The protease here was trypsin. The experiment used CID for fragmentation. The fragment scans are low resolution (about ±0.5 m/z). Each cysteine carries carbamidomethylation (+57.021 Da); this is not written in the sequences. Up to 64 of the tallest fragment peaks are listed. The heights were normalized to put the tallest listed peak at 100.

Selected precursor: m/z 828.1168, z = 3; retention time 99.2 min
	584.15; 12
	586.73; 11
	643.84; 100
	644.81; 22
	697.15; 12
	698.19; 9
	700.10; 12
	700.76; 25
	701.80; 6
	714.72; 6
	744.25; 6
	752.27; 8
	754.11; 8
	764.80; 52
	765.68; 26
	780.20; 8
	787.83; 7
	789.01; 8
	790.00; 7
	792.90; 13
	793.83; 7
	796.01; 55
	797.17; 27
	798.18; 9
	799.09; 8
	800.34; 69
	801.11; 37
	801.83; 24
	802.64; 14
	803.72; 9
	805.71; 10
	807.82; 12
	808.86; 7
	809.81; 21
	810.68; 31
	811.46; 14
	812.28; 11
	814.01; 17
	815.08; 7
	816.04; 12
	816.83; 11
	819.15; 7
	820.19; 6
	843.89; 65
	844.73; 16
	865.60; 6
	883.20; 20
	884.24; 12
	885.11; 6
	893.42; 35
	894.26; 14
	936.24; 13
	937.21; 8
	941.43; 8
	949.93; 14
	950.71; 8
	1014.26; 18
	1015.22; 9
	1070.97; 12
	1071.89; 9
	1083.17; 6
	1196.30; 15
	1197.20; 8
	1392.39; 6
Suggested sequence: (fo)-SLLLELVSAELNPETGSEKPTVK (85%) or another sequence or form (15%)
Matched intensity: 53%; Cleavages seen: 11 of 22; Measured neutral mass: 2481.329 Da; Residues whose order the peaks leave open: S1-L3, P13-T15, G16-K23
Annotated peaks: y11 2+ = 586.73, y12 2+ +N = 643.84, y13 2+ +L = 700.10, y14 2+ +E = 764.80, y15 2+ +A = 800.34, y16 2+ +S = 843.89, y17 2+ +V = 893.42, y18 2+ +L = 949.93, y19 2+ +E = 1014.26, y20 2+ +L = 1070.97, b5 = 584.15, b6 +L = 697.15, b7 +V = 796.01, b8 +S = 883.20, b10 +AE = 1083.17, b11 +L = 1196.30, b15 2+ = 819.15, b9-H2O = 936.24, b7 isotope = 797.17, b8 isotope = 884.24, b9-H2O isotope = 937.21, b11 isotope = 1197.20